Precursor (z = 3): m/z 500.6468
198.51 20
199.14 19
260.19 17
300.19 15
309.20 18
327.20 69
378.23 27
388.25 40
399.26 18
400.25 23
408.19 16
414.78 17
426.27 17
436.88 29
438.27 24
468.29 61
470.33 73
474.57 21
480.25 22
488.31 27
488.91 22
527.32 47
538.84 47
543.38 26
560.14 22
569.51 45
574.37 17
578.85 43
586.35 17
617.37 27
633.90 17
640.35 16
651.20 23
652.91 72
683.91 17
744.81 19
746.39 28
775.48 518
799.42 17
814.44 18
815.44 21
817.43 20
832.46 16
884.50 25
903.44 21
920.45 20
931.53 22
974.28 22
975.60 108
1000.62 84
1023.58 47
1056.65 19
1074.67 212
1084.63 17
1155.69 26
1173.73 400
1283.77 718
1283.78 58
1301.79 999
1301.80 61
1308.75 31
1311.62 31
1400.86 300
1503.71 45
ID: VVQVVK(+72.02)PHAPLIK (0.90)
Modifications: lactylation on K6 | Precursor error: -3.3 ppm | Matched intensity: 59% | Precursor neutral mass: 1498.919 Da | Order not fixed by the main ion series: P7-A9, P10-L11, I12-K13
Fragment annotation:
b2: 199.14
y2: 260.19
VK(+72.02) internal: 300.19
b3-H2O: 309.20
b3: 327.20
y7++: 388.25
VVK(+72.02) internal: 399.26
b4: 426.27
y4: 470.33
y8++: 488.31
QVVK(+72.02) internal: 527.32
y10-NH3++: 578.85
y7: 775.48
y8: 975.60
y9: 1074.67
y10: 1173.73
y11: 1301.79
y12: 1400.86

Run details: Source species: Mus musculus. Recorded for this sample: material: kidney. Digested with trypsin. What were the spectra measured on? timsTOF Pro. Fragment m/z values are singly charged equivalents where a charge could be assigned, and as recorded otherwise.